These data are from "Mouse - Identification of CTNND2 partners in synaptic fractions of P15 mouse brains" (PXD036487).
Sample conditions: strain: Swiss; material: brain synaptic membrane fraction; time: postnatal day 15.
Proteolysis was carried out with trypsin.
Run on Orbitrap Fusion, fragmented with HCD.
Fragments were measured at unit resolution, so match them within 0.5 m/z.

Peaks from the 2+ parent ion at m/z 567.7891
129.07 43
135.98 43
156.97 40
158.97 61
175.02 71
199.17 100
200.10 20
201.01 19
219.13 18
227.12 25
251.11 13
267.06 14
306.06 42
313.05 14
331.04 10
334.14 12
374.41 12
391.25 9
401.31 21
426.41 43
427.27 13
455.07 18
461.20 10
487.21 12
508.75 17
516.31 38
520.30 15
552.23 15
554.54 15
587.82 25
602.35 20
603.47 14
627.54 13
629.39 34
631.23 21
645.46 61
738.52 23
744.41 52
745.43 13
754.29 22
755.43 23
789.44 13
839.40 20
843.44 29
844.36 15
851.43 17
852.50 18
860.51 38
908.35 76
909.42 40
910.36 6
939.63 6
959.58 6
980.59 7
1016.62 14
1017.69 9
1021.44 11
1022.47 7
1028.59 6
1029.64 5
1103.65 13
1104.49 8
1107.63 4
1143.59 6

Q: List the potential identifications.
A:
#1 LLGPCMEIMK [99%]

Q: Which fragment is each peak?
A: y3 at 391.25; y4 at 520.30; y6 at 754.29; y7 at 851.43; y7²⁺ at 426.41; y8 at 908.35; y9 at 1021.44; b2 at 227.12; b7 at 744.41; y1-H2O at 129.07; b8-H2O at 839.40; a2 at 199.17; b7 M+1 at 745.43; y8 M+1 at 909.42; y9 M+1 at 1022.47